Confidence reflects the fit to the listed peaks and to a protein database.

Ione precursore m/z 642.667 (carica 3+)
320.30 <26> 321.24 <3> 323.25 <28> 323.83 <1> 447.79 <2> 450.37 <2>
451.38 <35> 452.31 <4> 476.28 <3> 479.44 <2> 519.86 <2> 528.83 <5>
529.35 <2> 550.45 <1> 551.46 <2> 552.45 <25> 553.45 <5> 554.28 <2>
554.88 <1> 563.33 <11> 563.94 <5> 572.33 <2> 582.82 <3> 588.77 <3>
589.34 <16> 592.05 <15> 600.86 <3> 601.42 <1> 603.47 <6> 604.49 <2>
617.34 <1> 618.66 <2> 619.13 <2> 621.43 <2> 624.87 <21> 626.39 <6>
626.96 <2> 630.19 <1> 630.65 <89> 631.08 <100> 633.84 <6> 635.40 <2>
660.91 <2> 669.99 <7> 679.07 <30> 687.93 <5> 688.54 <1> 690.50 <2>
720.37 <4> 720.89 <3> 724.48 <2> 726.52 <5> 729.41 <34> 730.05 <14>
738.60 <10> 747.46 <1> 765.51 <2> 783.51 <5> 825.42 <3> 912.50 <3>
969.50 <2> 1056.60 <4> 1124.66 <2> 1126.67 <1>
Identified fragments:
451.38,y1
729.41,b14-H2O++
679.07,b13-H2O++
320.30,y3++
552.45,y2
592.05,b11-H2O++
563.33,b10-H2O++
738.60,b14++
783.51,y5
687.93,b13++
528.83,b9++
726.52,y4
553.45,y2 iso1
452.31,y1 iso1
1056.60,b9
600.86,b11++
825.42,b6
912.50,b7
621.43,y3-H2O
572.33,b10++
724.48,b5
765.51,y5-H2O
969.50,b8
Assignment: (tmtpro)-GSTSSTSGSSGSSTK(tmtpro), probability 0.99
Modifications: a TMTpro tag on the N-terminus and a TMTpro tag on K15
Molecular formula: C64[13C]14H134N18[15N]4O33
Matched intensity: 40%
Taxon: Homo sapiens
Precursor neutral mass: 1924.979 Da
Order not fixed by the main ion series: G1-S5

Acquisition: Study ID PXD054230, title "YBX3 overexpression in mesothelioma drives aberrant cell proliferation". Taxon: Homo sapiens. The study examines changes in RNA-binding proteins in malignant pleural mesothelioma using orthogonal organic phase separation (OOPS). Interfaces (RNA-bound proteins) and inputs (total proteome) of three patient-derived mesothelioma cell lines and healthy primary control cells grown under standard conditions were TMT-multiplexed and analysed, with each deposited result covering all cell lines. Experimental condition: material: cultured cells; extract: OOPS interface (RNA-bound proteins); mixed conditions: mesothelioma patient-derived cell lines 7T, 8T, 13T and healthy primary control cells. Protease used: trypsin. Mass spectrometer Orbitrap Fusion Lumos, fragmentation CID. Expect fragment mass errors of up to 0.5 m/z.